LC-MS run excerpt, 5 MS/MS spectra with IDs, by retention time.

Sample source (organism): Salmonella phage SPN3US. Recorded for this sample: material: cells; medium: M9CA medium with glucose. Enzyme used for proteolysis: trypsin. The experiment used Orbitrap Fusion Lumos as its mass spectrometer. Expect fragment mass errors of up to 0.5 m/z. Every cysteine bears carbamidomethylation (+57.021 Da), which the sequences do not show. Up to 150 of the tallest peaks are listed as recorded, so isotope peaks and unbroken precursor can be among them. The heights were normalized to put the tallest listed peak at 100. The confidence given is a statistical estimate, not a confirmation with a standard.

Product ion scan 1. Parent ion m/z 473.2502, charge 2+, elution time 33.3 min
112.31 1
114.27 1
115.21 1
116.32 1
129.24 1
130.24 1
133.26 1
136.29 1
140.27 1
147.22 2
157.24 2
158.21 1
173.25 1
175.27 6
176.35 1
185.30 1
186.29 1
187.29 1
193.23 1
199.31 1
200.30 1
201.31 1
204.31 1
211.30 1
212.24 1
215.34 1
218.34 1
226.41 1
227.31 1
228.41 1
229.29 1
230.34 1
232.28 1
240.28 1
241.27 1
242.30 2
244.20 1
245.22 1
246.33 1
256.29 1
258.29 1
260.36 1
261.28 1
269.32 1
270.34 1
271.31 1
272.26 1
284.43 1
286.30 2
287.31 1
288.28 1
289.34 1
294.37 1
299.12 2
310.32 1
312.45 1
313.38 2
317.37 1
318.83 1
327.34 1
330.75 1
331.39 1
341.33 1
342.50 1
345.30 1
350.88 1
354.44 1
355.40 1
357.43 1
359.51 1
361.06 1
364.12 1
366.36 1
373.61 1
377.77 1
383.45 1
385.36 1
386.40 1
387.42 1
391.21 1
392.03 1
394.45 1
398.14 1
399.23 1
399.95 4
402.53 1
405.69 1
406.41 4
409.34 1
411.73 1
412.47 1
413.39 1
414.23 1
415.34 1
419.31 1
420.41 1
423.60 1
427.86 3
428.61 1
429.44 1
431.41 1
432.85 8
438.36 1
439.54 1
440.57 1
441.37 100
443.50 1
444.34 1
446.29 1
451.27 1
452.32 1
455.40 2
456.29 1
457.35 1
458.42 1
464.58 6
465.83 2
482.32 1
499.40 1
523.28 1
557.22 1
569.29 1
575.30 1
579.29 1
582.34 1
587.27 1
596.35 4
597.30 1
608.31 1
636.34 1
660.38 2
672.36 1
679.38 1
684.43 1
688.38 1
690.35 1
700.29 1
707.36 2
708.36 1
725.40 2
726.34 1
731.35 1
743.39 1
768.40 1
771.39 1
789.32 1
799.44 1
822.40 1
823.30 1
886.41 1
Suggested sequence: REPGM(ox)LAR [strong, 90%]
Calculated mass: 944.4862 Da; Matched intensity: 6%; Neutral mass: 944.486 Da
Marked peaks: y1 175.27, b2 286.30, prec-H2O(2+) 464.58

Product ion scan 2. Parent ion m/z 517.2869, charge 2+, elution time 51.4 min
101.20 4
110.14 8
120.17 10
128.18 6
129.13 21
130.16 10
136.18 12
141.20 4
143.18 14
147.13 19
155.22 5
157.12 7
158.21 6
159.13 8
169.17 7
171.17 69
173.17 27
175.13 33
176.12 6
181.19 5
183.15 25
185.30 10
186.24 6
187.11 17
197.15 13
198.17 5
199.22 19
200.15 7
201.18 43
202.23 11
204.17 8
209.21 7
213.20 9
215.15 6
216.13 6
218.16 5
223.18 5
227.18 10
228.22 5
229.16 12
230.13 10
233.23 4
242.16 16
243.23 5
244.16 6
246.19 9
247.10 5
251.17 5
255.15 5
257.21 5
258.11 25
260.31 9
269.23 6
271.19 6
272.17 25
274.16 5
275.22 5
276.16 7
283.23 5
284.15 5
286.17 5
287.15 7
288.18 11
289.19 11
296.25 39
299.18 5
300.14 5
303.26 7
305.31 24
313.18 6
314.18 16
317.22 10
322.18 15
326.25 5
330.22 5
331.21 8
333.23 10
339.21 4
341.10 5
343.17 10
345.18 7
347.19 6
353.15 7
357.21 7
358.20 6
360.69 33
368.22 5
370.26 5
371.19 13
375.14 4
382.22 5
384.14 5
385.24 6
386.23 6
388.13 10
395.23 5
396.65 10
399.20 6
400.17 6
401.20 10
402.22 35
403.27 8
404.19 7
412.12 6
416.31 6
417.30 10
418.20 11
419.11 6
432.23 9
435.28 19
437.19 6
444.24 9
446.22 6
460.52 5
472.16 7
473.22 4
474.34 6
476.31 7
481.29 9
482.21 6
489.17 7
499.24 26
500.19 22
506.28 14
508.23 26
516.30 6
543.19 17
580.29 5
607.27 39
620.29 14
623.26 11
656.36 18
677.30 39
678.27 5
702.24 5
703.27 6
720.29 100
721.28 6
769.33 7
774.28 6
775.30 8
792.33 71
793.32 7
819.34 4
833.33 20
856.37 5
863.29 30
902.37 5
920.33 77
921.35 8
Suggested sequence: VTLPGFNSAK [very strong, 99%]
Calculated mass: 1032.5604 Da; Matched intensity: 25%; Neutral mass: 1032.559 Da
Marked peaks: imm F 120.17, y1-H2O 129.13, y1 147.13, a2 173.17, b2-H2O 183.15, b2 201.18, y2 218.16, a3 286.17, y3-NH3 288.18, b3-H2O 296.25, y3 305.31, b3 314.18, y7(2+) 360.69, y4-H2O 401.20, y8(2+) 417.30, prec-H2O(2+) 508.23, y6 623.26, y7 720.29, y7 iso1 721.28, y8 833.33

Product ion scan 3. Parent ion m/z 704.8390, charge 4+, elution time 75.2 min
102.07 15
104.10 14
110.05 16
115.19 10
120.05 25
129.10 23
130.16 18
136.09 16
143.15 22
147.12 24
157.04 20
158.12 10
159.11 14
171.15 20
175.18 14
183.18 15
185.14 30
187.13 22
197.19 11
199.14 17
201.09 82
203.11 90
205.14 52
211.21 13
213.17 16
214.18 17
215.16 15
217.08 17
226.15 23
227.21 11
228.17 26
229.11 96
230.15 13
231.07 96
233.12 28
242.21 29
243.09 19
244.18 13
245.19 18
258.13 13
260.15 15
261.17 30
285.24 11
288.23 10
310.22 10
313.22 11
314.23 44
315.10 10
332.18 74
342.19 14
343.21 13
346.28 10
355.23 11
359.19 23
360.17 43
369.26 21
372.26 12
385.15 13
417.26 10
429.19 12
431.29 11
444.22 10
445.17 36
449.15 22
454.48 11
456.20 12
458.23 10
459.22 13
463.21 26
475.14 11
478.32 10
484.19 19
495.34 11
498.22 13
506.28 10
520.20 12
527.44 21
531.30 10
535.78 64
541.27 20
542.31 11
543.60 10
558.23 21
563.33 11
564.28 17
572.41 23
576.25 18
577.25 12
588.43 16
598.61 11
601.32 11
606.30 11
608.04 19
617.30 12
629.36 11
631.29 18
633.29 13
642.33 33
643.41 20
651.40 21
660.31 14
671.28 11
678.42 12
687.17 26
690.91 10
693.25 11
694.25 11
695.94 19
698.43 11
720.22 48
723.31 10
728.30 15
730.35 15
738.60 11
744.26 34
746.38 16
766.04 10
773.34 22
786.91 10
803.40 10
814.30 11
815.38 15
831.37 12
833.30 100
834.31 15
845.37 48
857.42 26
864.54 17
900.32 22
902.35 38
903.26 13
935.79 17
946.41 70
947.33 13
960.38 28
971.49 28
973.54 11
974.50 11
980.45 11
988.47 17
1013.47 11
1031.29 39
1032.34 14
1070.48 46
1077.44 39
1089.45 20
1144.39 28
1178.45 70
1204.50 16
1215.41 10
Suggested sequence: VEMVQIVRPEDSM(ox)AALEEMTGHAEK [very strong, 98%]
Calculated mass: 2815.3191 Da; Matched intensity: 20%; Neutral mass: 2815.327 Da
Marked peaks: imm M 104.10, imm H 110.05, y1-H2O 129.10, y1 147.12, a2 201.09, b2 229.11, y2-H2O 258.13, a3 332.18, b3-H2O 342.19, b3 360.17, b4 459.22, y4 484.19, y5 541.27, y6 642.33, y20(3+) 744.26, b13(2+) 766.04, y7 773.34, y8 902.35, y8 iso1 903.26, y9-H2O or b18-H2O(2+) 1013.47, y9 1031.29, y9 iso1 1032.34

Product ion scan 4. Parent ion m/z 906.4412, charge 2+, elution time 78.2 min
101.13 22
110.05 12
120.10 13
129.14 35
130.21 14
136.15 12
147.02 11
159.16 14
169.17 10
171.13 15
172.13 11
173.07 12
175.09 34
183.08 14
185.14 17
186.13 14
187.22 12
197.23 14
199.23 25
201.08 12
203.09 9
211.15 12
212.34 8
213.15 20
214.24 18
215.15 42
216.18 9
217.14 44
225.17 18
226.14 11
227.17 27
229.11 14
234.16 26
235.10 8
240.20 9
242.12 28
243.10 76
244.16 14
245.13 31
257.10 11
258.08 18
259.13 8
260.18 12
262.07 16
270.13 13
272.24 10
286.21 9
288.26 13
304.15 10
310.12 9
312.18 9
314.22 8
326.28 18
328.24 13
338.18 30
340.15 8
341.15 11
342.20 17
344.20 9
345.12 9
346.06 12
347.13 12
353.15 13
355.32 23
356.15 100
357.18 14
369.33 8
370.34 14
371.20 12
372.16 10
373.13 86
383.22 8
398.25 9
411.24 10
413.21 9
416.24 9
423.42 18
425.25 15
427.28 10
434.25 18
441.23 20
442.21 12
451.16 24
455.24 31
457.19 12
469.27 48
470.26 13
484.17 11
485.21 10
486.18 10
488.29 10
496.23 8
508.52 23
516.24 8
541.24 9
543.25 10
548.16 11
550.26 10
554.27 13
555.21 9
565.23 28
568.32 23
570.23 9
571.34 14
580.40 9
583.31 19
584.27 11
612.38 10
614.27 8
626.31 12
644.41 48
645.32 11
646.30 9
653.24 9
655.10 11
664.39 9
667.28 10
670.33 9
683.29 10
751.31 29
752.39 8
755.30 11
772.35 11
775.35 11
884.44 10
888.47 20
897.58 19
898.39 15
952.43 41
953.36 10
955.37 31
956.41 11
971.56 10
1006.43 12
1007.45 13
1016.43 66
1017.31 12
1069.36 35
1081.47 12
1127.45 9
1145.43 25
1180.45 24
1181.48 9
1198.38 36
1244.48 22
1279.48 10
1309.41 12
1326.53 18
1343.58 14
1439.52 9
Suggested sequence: MLQLQENGFSVNFER [very strong, 99%]
Calculated mass: 1810.8672 Da; Matched intensity: 29%; Neutral mass: 1810.868 Da
Marked peaks: imm F 120.10, y1 175.09, a2 217.14, b2-H2O 227.17, b2 245.13, y2 304.15, a3 345.12, b3-NH3 356.15, b3-NH3 iso1 357.18, b3 373.13, y3 451.16, b4-NH3 or y8-H2O(2+) 469.27, b4 486.18, y4-NH3 548.16, y4 565.23, b5 614.27, y5 664.39, y6 751.31, y6 iso1 752.39, prec-H2O(2+) 897.58, y7 898.39, y8 955.37, y8 iso1 956.41, y9 1069.36, y10-H2O 1180.45, y10 1198.38, y11 1326.53, b12-H2O 1343.58

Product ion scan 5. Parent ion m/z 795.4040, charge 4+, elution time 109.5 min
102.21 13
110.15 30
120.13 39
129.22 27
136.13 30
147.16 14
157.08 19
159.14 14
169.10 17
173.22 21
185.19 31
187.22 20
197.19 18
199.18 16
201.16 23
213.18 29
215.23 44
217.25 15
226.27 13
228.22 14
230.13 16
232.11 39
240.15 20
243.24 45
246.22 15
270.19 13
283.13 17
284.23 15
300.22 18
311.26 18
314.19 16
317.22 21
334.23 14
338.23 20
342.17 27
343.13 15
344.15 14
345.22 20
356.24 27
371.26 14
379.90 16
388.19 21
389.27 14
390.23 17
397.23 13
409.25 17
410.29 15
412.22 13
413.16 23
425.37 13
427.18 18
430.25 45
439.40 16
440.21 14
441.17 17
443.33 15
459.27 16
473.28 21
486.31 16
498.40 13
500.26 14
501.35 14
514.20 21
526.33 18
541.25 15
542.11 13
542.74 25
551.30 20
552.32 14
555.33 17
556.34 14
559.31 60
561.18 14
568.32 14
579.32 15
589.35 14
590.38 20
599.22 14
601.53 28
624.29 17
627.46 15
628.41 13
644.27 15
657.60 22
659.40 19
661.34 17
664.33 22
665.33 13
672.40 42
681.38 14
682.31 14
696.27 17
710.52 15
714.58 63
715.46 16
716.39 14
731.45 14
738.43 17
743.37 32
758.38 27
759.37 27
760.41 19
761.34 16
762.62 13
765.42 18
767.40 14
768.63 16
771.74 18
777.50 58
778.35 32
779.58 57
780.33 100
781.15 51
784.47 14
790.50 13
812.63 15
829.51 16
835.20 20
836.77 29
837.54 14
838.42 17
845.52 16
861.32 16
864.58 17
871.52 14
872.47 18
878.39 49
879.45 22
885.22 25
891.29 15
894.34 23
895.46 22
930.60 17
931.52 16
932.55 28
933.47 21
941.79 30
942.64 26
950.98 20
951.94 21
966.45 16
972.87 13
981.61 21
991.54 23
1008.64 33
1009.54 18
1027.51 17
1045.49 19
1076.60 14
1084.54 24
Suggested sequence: ELLAFDAPDLDLFHPAEVTPDEAIELAAR [strong, 90%]
Calculated mass: 3177.5870 Da; Matched intensity: 18%; Neutral mass: 3177.587 Da
Marked peaks: imm H 110.15, imm F 120.13, y1-H2O 157.08, a2 215.23, b2 243.24, y2 246.22, y3 317.22, b3-H2O 338.23, b3 356.24, b4-H2O 409.25, y4-H2O 412.22, b4 427.18, y4 430.25, y5-H2O 541.25, y5 559.31, y6 672.40, y7 or y14(2+) 743.37, y8 872.47, y26(3+) 941.79, y10 1084.54